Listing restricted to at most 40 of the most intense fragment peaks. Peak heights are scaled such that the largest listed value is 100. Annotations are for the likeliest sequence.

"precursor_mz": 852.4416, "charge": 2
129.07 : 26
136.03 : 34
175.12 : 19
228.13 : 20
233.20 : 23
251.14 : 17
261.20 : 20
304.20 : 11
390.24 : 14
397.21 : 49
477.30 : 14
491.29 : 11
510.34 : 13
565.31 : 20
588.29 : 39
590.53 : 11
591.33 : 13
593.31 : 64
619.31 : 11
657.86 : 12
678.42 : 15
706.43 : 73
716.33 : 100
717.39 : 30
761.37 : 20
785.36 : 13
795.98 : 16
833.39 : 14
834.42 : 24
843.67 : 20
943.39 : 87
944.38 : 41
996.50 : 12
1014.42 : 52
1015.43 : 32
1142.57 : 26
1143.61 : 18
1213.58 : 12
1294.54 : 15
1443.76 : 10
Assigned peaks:
175.12	y1+ +R
304.20	y2+ +E
619.31	y4+ +WE
943.39	y7+ +PVQ
1014.42	y8+ +A
1142.57	y9+ +K
1213.58	y10+ +A
657.86	y11++ +T
1443.76	y12+ +E
795.98	y13++ +F
261.20	b2+ +IF
390.24	b3+ +E
491.29	b4+ +T
761.37	b7+ +AKA
996.50	y8-H2O+
233.20	a2+
843.67	p-H2O++
944.38	y7+ isotope
1015.43	y8+ isotope
1143.61	y9+ isotope
Best hit: IFETAKAPVQWEER
Estimated probability: 99%
Mods: none | Elemental formula: C78H118N20O23 | Calculated mass: 1702.8679 Da | Bonds covered: 10 of 13 | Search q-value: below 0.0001 | Measured neutral mass: 1702.869 Da | Order not shown by the fragments: P8-Q10, W11-E12

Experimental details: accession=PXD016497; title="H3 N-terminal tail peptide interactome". Source organism: Xenopus laevis. The sample: material: egg extract; extract: biotinylated H3.3 N-terminal tail peptide pull-down, streptavidin beads. Cleaved with trypsin. The instrument in this experiment was Orbitrap Fusion; ions were fragmented by HCD. Fragment tolerance: 0.5 m/z.